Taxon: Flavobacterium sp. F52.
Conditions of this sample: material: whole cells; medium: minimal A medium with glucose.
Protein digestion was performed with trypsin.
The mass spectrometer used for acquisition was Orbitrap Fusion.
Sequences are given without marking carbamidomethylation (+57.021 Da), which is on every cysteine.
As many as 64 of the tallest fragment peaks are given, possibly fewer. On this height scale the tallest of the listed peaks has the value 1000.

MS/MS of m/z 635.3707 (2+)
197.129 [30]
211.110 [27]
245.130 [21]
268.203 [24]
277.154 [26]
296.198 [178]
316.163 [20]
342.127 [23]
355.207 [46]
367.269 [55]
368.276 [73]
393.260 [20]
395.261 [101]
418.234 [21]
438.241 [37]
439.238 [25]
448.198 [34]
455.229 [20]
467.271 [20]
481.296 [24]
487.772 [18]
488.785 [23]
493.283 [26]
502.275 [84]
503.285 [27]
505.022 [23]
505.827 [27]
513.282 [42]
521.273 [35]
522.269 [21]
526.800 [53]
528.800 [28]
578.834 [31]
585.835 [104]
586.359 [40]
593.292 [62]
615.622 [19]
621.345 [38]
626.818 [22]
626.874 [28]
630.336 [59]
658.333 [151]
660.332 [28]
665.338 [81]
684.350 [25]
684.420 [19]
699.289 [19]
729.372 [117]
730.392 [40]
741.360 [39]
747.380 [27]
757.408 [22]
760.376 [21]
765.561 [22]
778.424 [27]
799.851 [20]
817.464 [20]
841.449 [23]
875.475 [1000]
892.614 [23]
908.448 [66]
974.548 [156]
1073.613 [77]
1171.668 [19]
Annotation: 355.207 (y3 +HAK), 502.275 (y4 +F), 665.338 (y5 +Y), 778.424 (y6 +I), 875.475 (y7 +P), 438.241 (y7++), 974.548 (y8 +V), 487.772 (y8++), 1073.613 (y9 +V), 585.835 (y10++ +P), 197.129 (b2 +VP), 296.198 (b3 +V), 395.261 (b4 +V), 526.800 (b9++), 528.800 (y9-NH3++), 268.203 (a3), 367.269 (a4), 277.154 (int IY), 448.198 (int YFH), 521.273 (int PIYF), 658.333 (int PIYFH), 729.372 (int PIYFHA)
Match: VPVVPIYFHAK, probability 0.99
Monoisotopic mass: 1268.7281 Da
Explained intensity: 67%
Cleavages seen: 9 of 10
Residues the ladder does not order: A10-K11